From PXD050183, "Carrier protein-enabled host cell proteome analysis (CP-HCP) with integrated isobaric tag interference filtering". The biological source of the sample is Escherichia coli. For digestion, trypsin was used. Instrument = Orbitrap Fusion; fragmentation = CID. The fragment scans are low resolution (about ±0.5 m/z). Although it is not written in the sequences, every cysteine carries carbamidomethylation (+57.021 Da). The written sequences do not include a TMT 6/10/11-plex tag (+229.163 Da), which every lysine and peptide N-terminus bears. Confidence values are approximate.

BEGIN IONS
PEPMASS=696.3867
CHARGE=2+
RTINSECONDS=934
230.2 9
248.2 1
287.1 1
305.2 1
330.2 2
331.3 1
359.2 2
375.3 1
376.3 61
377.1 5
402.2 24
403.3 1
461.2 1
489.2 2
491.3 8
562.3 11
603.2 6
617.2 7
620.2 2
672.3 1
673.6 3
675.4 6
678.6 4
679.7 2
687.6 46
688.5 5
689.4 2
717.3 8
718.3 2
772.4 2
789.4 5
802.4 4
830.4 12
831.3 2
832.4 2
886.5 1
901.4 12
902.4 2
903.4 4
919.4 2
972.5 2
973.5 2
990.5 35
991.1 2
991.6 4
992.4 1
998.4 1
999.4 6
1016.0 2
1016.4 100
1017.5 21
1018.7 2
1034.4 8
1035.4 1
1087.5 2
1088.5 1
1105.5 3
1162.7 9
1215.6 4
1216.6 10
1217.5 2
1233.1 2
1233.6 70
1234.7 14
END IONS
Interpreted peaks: 376.3: y1 | 377.1: y1 M+1 | 402.2: b2 | 403.3: b2 M+1 | 491.3: y2 | 562.3: y3 | 603.2: b4 | 675.4: y4 | 687.6: precursor-H2O 2+ | 717.3: b5 | 718.3: b5 M+1 | 789.4: y5 | 802.4: a6 | 830.4: b6 | 831.3: b6 M+1 | 901.4: b7 | 902.4: b7 M+1 | 903.4: y6 | 990.5: y7 | 999.4: b8-NH3 | 1016.4: b8 | 1017.5: b8 M+1 | 1105.5: y8
Ranking:
- GDSNNLADK, 99%
Modified residues: only the fixed ones
Calculated mass: 1390.7458 Da
Precursor mass error: +9.4 ppm
Intensity explained: 67%
Bond coverage: 8 of 8
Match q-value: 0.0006
Protein: Alanine--tRNA ligase (alaS, Q8X3W8)
Location: 723-731
Order not fixed by the main ion series: none